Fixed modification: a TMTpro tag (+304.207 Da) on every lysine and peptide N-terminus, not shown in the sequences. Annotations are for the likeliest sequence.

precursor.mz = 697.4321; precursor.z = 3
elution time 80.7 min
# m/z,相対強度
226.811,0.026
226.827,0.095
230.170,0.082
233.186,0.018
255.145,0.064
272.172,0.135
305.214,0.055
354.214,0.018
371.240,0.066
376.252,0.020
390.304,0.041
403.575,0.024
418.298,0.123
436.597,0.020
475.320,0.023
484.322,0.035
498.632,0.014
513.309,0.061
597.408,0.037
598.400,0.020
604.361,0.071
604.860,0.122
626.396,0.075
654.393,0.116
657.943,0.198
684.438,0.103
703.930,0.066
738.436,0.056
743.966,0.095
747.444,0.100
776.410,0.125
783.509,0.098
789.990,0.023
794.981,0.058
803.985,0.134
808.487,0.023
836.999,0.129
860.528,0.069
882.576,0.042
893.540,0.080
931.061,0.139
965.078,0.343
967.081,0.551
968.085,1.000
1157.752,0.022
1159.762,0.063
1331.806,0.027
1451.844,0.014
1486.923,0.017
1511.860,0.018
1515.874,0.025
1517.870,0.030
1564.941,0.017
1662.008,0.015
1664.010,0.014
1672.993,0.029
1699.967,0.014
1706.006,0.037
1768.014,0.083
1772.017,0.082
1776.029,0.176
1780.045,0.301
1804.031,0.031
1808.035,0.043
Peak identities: [(272.172, "y2 +PR"), (371.240, "y3 +V"), (484.322, "y4 +I"), (597.408, "y5 +L"), (684.438, "y6 +S"), (783.509, "y7 +V"), (882.576, "y8 +V"), (657.943, "y9 2+ +K"), (1486.923, "y11 +GD"), (743.966, "y11 2+"), (808.487, "y12 2+ +E"), (1672.993, "y13 +G"), (836.999, "y13 2+"), (418.298, "b1 +L"), (475.320, "b2 +G"), (604.361, "b3 +E"), (776.410, "b5 +GD"), (604.860, "b6 2+ +K"), (654.393, "b7 2+ +V"), (703.930, "b8 2+ +V"), (747.444, "b9 2+ +S"), (803.985, "b10 2+ +L"), (860.528, "b11 2+ +I"), (255.145, "y2-NH3"), (354.214, "y3-NH3"), (738.436, "b9-H2O 2+"), (794.981, "b10-H2O 2+"), (390.304, "a1"), (305.214, "tag ion")]
Best match: LGEGDKVVSLIVPR - 99%
Molecular formula: C82[13C]14H166N20[15N]4O26
Mass error: -0.5 ppm
Intensity explained: 38%
Measured neutral mass: 2089.274 Da
Residues whose order the peaks leave open: G4-D5, P13-R14

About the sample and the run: Proteolysis was carried out with trypsin. Spectrometer: Orbitrap Fusion Lumos.